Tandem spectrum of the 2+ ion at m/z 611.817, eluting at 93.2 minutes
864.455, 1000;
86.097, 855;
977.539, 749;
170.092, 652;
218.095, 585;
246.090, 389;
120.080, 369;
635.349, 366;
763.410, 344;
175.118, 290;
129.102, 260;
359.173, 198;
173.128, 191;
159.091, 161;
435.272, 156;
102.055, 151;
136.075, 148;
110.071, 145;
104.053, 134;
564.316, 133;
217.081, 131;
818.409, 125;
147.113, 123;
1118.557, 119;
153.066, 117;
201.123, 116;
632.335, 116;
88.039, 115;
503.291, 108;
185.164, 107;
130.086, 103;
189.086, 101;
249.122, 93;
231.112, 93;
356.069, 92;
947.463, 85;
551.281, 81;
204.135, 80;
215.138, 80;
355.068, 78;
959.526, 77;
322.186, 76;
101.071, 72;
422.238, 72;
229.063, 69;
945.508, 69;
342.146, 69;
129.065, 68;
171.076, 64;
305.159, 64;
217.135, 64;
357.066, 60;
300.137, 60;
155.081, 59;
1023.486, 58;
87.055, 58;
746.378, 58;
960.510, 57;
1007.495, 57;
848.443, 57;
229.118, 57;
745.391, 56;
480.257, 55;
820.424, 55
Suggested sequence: NMLTQAELFR
Estimated confidence: almost certain, 99%
Also possible: none in contention
Formula: C53H87N15O16S; Calculated monoisotopic mass: 1221.6176 Da; Matched intensity: 59%; Bonds covered: 8 of 9; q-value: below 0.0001; Protein: Aminomethyltransferase (MEDL_8693, A0A8S3QDV7); Position in protein: 153-162; Measured neutral mass: 1221.619 Da
Peak labels: y1 +R at 175.118; y2 +F at 322.186; y3 +L at 435.272; y4 +E at 564.316; y5 +A at 635.349; y6 +Q at 763.410; y7 +T at 864.455; y8 +L at 977.539; b2 +NM at 246.090; b3 +L at 359.173; y2-NH3 at 305.159; y6-H2O at 745.391; y6-NH3 at 746.378; y8-H2O at 959.526; y8-NH3 at 960.510; b2-NH3 at 229.063; b3-NH3 at 342.146; a1 at 87.055; a2 at 218.095; internal LT at 215.138; imm. L/I at 86.097; imm. Q at 101.071; imm. E at 102.055; imm. M at 104.053; imm. F at 120.080

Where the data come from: Biological source: Mytilus edulis. Sample details: material: digestive gland mitochondria; extract: phosphoprotein enrichment; treatment: hypoxia-reoxygenation (10 min anoxia, 15 min reoxygenation). Protease used: trypsin. Mass spectrometer: Q Exactive.